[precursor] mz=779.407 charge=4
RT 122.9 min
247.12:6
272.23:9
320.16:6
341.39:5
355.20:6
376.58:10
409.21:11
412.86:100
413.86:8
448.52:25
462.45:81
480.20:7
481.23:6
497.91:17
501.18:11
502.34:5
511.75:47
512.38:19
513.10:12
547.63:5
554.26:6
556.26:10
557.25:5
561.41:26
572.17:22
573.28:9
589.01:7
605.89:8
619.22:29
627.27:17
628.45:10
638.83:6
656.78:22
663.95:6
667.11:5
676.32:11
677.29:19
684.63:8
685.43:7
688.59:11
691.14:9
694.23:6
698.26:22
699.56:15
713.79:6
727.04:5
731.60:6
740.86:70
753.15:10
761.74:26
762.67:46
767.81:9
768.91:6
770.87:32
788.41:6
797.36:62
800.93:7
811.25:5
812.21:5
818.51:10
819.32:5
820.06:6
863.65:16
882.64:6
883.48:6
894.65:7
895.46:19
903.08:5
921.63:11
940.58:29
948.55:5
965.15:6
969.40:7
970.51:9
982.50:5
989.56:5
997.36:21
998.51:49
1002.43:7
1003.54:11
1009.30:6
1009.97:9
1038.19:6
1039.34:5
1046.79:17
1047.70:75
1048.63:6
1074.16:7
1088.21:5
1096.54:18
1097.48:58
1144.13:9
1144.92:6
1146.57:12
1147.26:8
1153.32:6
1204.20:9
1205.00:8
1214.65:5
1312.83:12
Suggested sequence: [TMT6plex]-DGVAHDVVVDDQLPVLEDGTLAFAHPR (almost certain)
Modifications: a TMT 6/10/11-plex tag on the N-terminus
Matched intensity: 40%
Bonds covered: 15 of 26
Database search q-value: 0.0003
Protein match: Calpain-type cysteine protease ADL1 (PAPYR_1190, A0ABQ8USC0)
Neutral mass: 3113.599 Da
Stretches of unproven order: D1-V3, H5-D6, P14-D18, G19-L21, P26-R27
Identified fragments: y2 at 272.23; y3 at 409.21; y4 at 480.20; y5 at 627.27; y6 at 698.26; y9 at 969.40; y14++ at 761.74; y15++ at 818.51; y16++ at 882.64; y18++ at 997.36; y20++ at 1096.54; y21++ at 1146.57; b3 at 501.18; b4 at 572.17; b6++ at 412.86; b7++ at 462.45; b8++ at 511.75; b9++ at 561.41; b11++ at 676.32; b12++ at 740.86; b13++ at 797.36; b4-H2O at 554.26; b4 13C at 573.28

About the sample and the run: The sample was obtained from Paratrimastix pyriformis. Experimental condition: material: cells; tmt channels: differential centrifugation subcellular fractions (LOPIT). The digestion used trypsin. The instrument in this experiment was Orbitrap Fusion; ions were fragmented by CID. MS2 resolution: low (0.5 m/z tolerance).